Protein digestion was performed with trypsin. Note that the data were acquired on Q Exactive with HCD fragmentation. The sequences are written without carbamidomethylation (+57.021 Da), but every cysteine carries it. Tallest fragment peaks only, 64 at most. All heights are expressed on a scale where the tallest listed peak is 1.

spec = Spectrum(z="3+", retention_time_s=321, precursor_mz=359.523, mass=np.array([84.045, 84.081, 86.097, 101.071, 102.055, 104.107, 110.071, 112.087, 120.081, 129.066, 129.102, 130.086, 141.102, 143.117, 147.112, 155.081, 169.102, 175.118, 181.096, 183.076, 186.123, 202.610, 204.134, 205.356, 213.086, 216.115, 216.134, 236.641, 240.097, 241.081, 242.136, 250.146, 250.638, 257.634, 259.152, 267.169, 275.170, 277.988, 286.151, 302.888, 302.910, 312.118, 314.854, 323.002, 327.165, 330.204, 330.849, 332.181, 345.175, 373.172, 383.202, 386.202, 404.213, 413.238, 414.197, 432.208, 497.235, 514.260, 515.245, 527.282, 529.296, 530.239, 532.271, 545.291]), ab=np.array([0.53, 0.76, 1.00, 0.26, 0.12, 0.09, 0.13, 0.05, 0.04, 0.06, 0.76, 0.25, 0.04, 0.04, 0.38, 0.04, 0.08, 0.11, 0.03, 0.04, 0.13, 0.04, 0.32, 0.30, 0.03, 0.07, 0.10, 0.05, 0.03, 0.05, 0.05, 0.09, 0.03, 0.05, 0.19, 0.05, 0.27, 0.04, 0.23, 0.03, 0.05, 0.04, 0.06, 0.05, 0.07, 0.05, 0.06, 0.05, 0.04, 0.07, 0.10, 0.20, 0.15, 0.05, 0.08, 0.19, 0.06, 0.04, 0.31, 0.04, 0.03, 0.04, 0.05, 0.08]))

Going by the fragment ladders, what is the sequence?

Since the precursor at m/z 359.523 has charge 3+, its neutral mass is 1075.547 Da.

The y ladder begins at 19.018 (water plus a proton) and is read from the C-terminus:
y1 147.112: +128.094 = K
y2 204.134: +57.022 = G
y3 275.170: +71.036 = A
y4 404.213: +129.043 = E
y5 532.271: +128.058 = Q
From the last y ion to the whole peptide (MH+): 544.28 = a gap, not read here

b series (read from the N-terminus; start 1.007, a proton):
b2 216.134: +215.127 = a gap that fits K + S (order open)
b3 345.175: +129.041 = E
b4 432.208: +87.033 = S
b5 545.291: +113.083 = L/I

Partial sequence: [gap 215.127]ESLQEAGK. Leu and Ile weigh the same, so both are written L.

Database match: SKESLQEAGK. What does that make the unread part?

215.127 = SK (calculated 215.127)
Peptide mass: 1075.551 Da (calculated).

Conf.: 0.99
Interpreted peaks: y1 (147.112) | y2 (204.134) | y3 (275.170) | y4 (404.213) | y4^2 (202.610) | y5 (532.271) | b2 (216.134) | b3 (345.175) | b4 (432.208) | b5 (545.291) | y1-18 (129.102) | y1-17 (130.086) | y2-18 (186.123) | y4-18 (386.202) | y5-18 (514.260) | y5-17 (515.245) | y5-18^2 (257.634) | b3-18 (327.165) | b4-18 (414.197) | b5-18 (527.282) | int(AG) (129.066) | immonium E-18 (84.045) | immonium K-17 (84.081) | immonium L/I (86.097) | immonium Q (101.071) | immonium E (102.055)